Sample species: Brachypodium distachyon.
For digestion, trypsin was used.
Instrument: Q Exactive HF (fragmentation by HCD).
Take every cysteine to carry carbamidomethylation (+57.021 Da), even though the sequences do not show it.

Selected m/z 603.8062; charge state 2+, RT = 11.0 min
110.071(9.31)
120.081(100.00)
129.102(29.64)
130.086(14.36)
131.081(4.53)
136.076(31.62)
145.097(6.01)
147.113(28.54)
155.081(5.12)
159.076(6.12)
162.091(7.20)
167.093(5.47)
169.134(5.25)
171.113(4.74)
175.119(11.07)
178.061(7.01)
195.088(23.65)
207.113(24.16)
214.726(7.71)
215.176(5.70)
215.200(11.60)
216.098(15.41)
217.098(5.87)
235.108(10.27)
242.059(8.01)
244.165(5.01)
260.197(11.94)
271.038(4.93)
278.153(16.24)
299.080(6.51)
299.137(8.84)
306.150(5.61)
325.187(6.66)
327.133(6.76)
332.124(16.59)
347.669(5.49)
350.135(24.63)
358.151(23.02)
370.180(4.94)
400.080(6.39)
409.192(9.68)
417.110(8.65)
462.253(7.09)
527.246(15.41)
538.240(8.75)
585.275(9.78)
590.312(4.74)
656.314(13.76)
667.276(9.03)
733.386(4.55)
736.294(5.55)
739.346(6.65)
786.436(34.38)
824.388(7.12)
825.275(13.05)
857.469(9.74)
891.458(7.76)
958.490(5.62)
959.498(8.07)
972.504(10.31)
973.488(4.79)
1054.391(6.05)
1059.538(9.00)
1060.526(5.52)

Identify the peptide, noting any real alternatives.
FSDAPVQSDIK (99%)

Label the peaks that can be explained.
147.113 is y1 +K | 260.197 is y2 +I | 462.253 is y4 +SD | 590.312 is y5 +Q | 786.436 is y7 +PV | 857.469 is y8 +A | 972.504 is y9 +D | 1059.538 is y10 +S | 235.108 is b2 +FS | 350.135 is b3 +D | 129.102 is y1-18 | 130.086 is y1-17 | 217.098 is b2-18 | 332.124 is b3-18 | 207.113 is a2 | 216.098 is internal-QS | 325.187 is internal-PVQ | 527.246 is internal-PVQSD | 120.081 is imm F

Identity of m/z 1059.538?
Ion y10 is the peak at m/z 1059.538: the last 10 residues (SDAPVQSDIK), charge 1+.

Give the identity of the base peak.
Peak m/z 120.081 -> imm F: the immonium ion of phenylalanine.